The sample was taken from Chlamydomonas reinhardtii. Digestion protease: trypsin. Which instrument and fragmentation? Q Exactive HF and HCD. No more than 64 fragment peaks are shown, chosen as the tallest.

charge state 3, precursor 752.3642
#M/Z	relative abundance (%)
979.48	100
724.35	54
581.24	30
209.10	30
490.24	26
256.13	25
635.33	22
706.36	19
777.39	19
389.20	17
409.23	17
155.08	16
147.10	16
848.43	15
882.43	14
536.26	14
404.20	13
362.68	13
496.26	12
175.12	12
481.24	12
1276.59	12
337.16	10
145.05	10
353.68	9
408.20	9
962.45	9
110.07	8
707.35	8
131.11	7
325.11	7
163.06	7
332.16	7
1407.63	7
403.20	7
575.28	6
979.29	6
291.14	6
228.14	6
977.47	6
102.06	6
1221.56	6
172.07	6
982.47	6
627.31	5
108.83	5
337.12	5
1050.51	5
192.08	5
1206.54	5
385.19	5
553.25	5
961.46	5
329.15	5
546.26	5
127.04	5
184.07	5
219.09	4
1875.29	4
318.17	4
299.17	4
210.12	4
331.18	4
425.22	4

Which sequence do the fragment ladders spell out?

Charge 3+ and m/z 752.3642 put the neutral mass of the precursor at 2254.071 Da.

Reading the y ions from the C-terminus, with water plus a proton (19.018) as the start:
y1 175.12: +156.10 = R
y3 409.23: +234.11 = a gap, perhaps A + Y, or F + S, or H + P
y4 496.26: +87.03 = S
y5 627.31: +131.05 = M
y6 724.35: +97.04 = P
y8 882.43: +158.08 = a gap, perhaps A + S, or G + T
y9 979.48: +97.05 = P
y10 1050.51: +71.03 = A
y? 1221.56: +171.05 = a gap, perhaps G + N
y? 1407.63: +186.07 = a gap, perhaps W, or A + D, or E + G
Going from the last y ion to the whole peptide (MH+): 847.45 = unidentified residues

b series, read from the N-terminus, starting from a proton (1.007):
b2 209.10: +208.09 = a gap, perhaps A + H
b3 337.16: +128.06 = Q
b4 408.20: +71.04 = A
b5 536.26: +128.06 = Q
b6 635.33: +99.07 = V
b7 706.36: +71.03 = A
b8 777.39: +71.03 = A
b9 848.43: +71.04 = A
b10 977.47: +129.04 = E
b? 1276.59: +299.12 = unidentified residues

From b 977.47, y 1221.56 and the neutral mass: 57.06 = G

Putting the steps together: <gap 208.09>QAQVAAAEG<gap 171.05>AP<gap 158.08>PMS<gap 234.11>R. This is not a full sequence.

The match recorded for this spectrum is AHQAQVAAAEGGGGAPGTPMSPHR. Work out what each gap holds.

- AH: calculated 208.096, observed 208.09
- GGG: calculated 171.064, observed 171.05
- GT: calculated 158.069, observed 158.08
- PH: calculated 234.112, observed 234.11
Calculated mass 2254.066 Da; observed 2254.071 Da.

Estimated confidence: 0.99
Explained peaks:
  102.06 E immonium
  110.07 H immonium
  155.08 int. PG
  172.07 int. GGG
  175.12 y1+
  209.10 b2+
  228.14 int. QV
  256.13 int. PGT
  299.17 int. AQV
  318.17 b6++
  337.16 b3+
  353.68 b7++
  362.68 y6++
  389.20 b8++
  404.20 y7-H2O++
  408.20 b4+
  409.23 y3+
  481.24 y9-H2O++
  490.24 y9++
  496.26 y4+
  536.26 b5+
  546.26 b12++
  627.31 y5+
  635.33 b6+
  706.36 b7+
  724.35 y6+
  777.39 b8+
  848.43 b9+
  882.43 y8+
  961.46 y9-H2O+
  962.45 y9-NH3+
  977.47 b10+
  979.48 y9+
  1050.51 y10+
  1221.56 y13+
  1276.59 b15+
  1407.63 y15+